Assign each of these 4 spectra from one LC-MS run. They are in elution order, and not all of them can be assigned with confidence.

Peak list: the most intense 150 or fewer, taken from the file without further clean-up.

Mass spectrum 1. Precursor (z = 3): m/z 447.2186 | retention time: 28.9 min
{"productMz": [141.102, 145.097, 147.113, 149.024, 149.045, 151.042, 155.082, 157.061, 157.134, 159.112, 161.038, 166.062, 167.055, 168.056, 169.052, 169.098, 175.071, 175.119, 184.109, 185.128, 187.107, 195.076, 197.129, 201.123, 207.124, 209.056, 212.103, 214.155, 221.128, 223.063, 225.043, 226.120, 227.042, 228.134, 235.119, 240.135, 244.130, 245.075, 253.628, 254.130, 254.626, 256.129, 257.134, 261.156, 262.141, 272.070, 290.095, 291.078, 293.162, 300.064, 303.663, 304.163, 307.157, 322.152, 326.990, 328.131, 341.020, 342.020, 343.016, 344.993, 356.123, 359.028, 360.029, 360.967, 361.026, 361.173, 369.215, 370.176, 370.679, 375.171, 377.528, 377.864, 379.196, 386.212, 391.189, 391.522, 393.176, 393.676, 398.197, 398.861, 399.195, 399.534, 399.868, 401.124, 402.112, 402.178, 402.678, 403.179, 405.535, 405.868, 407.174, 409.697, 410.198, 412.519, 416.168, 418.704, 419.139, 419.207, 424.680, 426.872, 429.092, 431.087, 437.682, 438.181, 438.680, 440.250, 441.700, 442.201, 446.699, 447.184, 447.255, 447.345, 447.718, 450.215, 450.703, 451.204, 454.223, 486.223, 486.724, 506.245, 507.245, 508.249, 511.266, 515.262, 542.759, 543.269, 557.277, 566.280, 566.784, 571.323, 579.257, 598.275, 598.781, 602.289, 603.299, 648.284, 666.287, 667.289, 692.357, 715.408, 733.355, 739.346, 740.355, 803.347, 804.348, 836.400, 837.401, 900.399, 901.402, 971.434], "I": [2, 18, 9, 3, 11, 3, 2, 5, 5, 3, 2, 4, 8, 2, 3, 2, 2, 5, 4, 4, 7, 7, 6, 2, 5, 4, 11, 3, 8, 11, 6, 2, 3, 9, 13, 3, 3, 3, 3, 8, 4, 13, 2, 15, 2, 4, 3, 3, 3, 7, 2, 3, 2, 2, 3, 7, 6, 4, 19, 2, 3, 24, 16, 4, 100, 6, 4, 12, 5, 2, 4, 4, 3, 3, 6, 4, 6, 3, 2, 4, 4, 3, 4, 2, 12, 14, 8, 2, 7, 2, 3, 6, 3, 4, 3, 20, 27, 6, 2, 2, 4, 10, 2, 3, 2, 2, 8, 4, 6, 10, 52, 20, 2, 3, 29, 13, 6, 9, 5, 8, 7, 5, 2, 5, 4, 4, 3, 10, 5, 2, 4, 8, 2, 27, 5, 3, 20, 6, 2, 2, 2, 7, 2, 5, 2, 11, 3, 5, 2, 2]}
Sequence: (+26.02)-TQLAPHSEQM(+15.99)R - 0.85
Ion assignments: y1 = 175.119, y2 = 322.152, y3 = 450.215, y4 = 579.257, y5 = 666.287, y6 = 803.347, y6++ = 402.178, y7 = 900.399, y7++ = 450.703, y8 = 971.434, y8++ = 486.223, y9++ = 542.759, b2 = 256.129, b3 = 369.215, b4 = 440.250, y3-CH4SO = 386.212, y5-CH4SO = 602.289, y5-H2O = 648.284, y6-CH4SO = 739.346, y6-CH4SO++ = 370.176, y6-H2O++ = 393.176, y7-CH4SO = 836.400, y7-CH4SO++ = 418.704, y7-H2O++ = 441.700, y8-CH4SO++ = 454.223, y10-NH3++ = 598.275, a2 = 228.134, b2 iso1 = 257.134, y6-CH4SO++ iso1 = 370.679, y6-H2O++ iso1 = 393.676, y6++ iso1 = 402.678, y6++ iso2 = 403.179, y7-CH4SO++ iso1 = 419.207, y7-H2O++ iso1 = 442.201, y7++ iso1 = 451.204, y8++ iso1 = 486.724, y10-NH3++ iso1 = 598.781, y5 iso1 = 667.289, y6-CH4SO iso1 = 740.355, y6 iso1 = 804.348, y7-CH4SO iso1 = 837.401, y7 iso1 = 901.402

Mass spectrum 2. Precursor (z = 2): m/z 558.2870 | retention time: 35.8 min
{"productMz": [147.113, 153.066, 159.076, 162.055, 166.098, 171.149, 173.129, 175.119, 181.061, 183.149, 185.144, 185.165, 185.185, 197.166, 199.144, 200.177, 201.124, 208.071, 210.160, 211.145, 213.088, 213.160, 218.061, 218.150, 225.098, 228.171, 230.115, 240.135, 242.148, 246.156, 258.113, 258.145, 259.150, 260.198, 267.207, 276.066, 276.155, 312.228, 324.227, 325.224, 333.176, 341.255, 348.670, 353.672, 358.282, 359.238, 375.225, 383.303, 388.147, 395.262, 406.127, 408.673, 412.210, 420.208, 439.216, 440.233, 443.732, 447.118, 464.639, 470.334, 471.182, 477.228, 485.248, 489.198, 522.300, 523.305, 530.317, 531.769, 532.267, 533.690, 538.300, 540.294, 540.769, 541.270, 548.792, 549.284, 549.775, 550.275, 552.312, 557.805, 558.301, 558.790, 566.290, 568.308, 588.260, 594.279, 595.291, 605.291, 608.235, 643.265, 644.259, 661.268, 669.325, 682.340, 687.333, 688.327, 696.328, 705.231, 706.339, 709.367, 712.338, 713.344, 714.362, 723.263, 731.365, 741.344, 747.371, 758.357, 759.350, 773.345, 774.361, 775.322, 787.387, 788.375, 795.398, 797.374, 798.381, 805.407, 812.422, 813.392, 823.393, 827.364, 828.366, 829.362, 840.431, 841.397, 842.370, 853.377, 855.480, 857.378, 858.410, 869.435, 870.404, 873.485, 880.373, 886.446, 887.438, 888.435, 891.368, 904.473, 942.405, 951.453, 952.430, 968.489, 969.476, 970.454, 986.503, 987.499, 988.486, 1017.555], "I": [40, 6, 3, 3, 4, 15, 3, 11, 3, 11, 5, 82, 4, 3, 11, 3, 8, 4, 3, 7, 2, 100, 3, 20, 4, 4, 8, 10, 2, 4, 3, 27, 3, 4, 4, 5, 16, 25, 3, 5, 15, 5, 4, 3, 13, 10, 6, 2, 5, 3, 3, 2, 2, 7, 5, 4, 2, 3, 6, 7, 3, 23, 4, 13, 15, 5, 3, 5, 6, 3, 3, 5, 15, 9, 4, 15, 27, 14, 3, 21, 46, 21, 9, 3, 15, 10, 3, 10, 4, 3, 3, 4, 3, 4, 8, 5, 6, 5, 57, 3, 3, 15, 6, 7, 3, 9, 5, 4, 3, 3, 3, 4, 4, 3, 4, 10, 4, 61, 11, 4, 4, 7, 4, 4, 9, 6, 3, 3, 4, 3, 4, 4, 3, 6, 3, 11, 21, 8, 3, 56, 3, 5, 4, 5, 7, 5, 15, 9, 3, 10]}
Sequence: KVINDFVEK plus an aluminium ion in place of three protons (+23.958 Da), site not determined - 0.90
Ion assignments: y1 = 147.113, y2 = 276.155, y3 = 375.225, y4 = 522.300, y5 = 661.268, y6 = 775.322, b2 = 228.171, b3 = 341.255, b5 = 594.279, b6 = 741.344, b7 = 840.431, b8 = 969.476, y2-H2O = 258.145, y5-H2O = 643.265, y5-NH3 = 644.259, y7-H2O = 870.404, y8-NH3 = 970.454, b2-H2O = 210.160, b2-NH3 = 211.145, b3-NH3 = 324.227, b7-NH3 = 823.393, b8-H2O = 951.453, b8-NH3 = 952.430, a2 = 200.177, a5 = 566.290, a7 = 812.422, precursor-H2O++ = 549.284, precursor-NH3++ = 549.775, y2-H2O iso1 = 259.150, y4 iso1 = 523.305, precursor-NH3++ iso1 = 550.275

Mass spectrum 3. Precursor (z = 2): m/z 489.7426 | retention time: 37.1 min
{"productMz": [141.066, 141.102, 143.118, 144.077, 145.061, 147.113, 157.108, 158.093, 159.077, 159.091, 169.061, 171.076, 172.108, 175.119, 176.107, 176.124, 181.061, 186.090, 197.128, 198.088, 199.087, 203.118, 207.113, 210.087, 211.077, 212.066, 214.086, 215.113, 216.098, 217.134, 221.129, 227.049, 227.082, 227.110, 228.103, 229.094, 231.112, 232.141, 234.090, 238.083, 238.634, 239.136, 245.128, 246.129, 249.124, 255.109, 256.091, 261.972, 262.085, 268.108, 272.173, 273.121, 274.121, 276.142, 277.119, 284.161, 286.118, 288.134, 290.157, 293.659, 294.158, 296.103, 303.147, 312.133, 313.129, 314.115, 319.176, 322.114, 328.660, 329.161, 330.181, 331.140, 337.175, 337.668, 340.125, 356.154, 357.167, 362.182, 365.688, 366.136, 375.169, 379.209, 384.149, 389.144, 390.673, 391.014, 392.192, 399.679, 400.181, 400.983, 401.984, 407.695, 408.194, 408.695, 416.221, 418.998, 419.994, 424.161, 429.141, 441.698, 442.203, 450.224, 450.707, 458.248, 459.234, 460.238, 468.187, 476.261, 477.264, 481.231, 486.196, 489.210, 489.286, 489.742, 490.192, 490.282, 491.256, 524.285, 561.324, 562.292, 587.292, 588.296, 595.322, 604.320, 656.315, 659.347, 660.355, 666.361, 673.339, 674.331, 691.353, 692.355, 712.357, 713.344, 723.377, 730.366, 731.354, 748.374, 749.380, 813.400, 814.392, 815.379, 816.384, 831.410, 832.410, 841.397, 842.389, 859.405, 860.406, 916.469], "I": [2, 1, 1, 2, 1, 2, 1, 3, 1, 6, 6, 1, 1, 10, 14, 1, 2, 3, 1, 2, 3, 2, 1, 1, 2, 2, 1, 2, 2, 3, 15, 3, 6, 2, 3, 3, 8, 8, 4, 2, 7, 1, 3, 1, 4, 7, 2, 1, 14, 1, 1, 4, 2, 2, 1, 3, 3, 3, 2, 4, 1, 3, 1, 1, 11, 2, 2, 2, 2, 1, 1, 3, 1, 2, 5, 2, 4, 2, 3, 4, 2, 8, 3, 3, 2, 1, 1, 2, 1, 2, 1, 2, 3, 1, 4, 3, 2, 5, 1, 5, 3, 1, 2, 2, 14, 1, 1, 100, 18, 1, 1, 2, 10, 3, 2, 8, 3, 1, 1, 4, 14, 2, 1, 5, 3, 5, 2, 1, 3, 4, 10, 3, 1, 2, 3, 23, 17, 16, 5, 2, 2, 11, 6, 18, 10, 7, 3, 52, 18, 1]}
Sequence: FT(-18.01)GSQPFGR - 0.75; else FTGS(-18.01)QPFGR - 0.15
The fragments leave the site open.
Ion assignments (best match): y1 = 175.119, y2 = 232.141, y3 = 379.209, y4 = 476.261, y4++ = 238.634, y5 = 604.320, y6 = 691.353, y7 = 748.374, y8 = 831.410, b2 = 231.112, b3 = 288.134, b4 = 375.169, y1-H2O = 157.108, y1-NH3 = 158.093, y2-NH3 = 215.113, y3-NH3 = 362.182, y4-H2O = 458.248, y4-NH3 = 459.234, y5-NH3 = 587.292, y6-H2O = 673.339, y6-NH3 = 674.331, y6-H2O++ = 337.175, y6-NH3++ = 337.668, y7-H2O = 730.366, y7-NH3 = 731.354, y7-H2O++ = 365.688, y8-H2O = 813.400, y8-NH3 = 814.392, y8-NH3++ = 407.695, b5-NH3 = 486.196, a2 = 203.118, precursor-NH3++ = 481.231, precursor++ = 489.742, internal T(-18.01)G = 141.066, internal GS = 145.061, internal SQ-H2O = 198.088, internal SQ = 216.098, internal PF-CO = 217.134, internal PF = 245.128, internal GSQ-H2O = 255.109, internal GSQ = 273.121, internal T(-18.01)GSQ = 356.154, y1 iso1 = 176.124, y4++ iso1 = 239.136, y4-NH3 iso1 = 460.238, y4 iso1 = 477.264, y5-NH3 iso1 = 588.296, y6 iso1 = 692.355, y7 iso1 = 749.380, y8 iso1 = 832.410

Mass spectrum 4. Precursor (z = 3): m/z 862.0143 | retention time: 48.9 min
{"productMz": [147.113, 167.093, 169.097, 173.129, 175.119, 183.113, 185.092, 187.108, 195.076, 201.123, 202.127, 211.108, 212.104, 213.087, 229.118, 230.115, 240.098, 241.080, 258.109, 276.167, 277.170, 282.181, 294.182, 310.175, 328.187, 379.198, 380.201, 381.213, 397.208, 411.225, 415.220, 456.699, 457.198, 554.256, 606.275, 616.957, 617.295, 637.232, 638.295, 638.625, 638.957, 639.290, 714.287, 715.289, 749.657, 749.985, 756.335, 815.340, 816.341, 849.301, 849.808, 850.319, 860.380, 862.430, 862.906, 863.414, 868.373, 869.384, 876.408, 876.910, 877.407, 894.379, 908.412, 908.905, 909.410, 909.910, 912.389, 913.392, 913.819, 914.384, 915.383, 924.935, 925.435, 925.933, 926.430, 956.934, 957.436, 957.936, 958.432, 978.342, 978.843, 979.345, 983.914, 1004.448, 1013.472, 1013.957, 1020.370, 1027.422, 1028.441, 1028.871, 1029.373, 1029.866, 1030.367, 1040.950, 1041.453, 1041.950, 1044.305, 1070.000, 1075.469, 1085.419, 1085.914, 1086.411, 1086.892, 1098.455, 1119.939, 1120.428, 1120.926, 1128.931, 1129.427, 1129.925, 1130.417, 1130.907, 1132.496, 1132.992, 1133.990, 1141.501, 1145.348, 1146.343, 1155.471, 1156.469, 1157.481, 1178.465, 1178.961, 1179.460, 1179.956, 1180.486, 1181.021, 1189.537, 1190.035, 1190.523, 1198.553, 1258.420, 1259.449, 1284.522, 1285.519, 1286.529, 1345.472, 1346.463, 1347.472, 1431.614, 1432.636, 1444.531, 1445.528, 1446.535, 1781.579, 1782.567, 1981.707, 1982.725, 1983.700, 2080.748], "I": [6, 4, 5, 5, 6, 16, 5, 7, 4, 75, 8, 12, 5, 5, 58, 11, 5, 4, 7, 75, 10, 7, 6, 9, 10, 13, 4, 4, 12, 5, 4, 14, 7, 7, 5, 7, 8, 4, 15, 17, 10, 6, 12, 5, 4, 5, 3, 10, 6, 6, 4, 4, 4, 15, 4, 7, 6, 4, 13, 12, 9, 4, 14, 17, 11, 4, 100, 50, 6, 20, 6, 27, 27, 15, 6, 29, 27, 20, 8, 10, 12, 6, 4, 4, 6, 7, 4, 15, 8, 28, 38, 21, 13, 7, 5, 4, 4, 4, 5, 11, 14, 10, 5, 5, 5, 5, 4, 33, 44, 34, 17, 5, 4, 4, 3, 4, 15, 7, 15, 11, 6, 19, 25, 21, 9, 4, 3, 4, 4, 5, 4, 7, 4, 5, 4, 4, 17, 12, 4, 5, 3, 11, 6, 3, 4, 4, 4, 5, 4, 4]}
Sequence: EVVSLTEEC(+57.02)C(+57.02)AEGADPTC(+57.02)YDTR + a sodium ion in place of a proton (+21.982 Da) (site open) - 0.90
Ion assignments: y1 = 175.119, y2 = 276.167, y4 = 554.256, y5 = 714.287, y6 = 815.340, y7 = 912.389, y7++ = 456.699, y8 = 1027.422, y9 = 1098.455, y10 = 1155.471, y14++ = 849.301, y15++ = 913.819, y16++ = 978.342, y17++ = 1028.871, y18++ = 1085.419, y19++ = 1128.931, y20++ = 1178.465, b2 = 229.118, b3 = 328.187, b4 = 415.220, y7-H2O = 894.379, y17-NH3++ = 1020.370, y19-H2O++ = 1119.939, b2-H2O = 211.108, b3-H2O = 310.175, b4-H2O = 397.208, a2 = 201.123, internal VS-H2O = 169.097, internal DP-CO = 185.092, internal VS = 187.108, internal DP = 213.087, internal PTC(+57.02)YD = 637.232, a2 iso1 = 202.127, y2 iso1 = 277.170, y7++ iso1 = 457.198, y5 iso1 = 715.289, y6 iso1 = 816.341, y14++ iso1 = 849.808, y7 iso1 = 913.392, y16++ iso1 = 978.843, y16++ iso2 = 979.345, y17++ iso1 = 1029.373, y17++ iso2 = 1029.866, y17++ iso3 = 1030.367, y18++ iso1 = 1085.914, y18++ iso2 = 1086.411, y19++ iso1 = 1129.427, y19++ iso2 = 1129.925, y19++ iso3 = 1130.417, y10 iso1 = 1156.469, y10 iso2 = 1157.481, y20++ iso1 = 1178.961, y20++ iso2 = 1179.460, y20++ iso3 = 1179.956

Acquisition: The sample analysed here came from Mus musculus. Sample details: genotype: wild type; material: platelet releasate; treatment: thrombin 0.5 U/ml; time: 5 min; sex: male. Digestion: trypsin. The peptide ions were fragmented by HCD; the mass spectrometer was Q Exactive HF.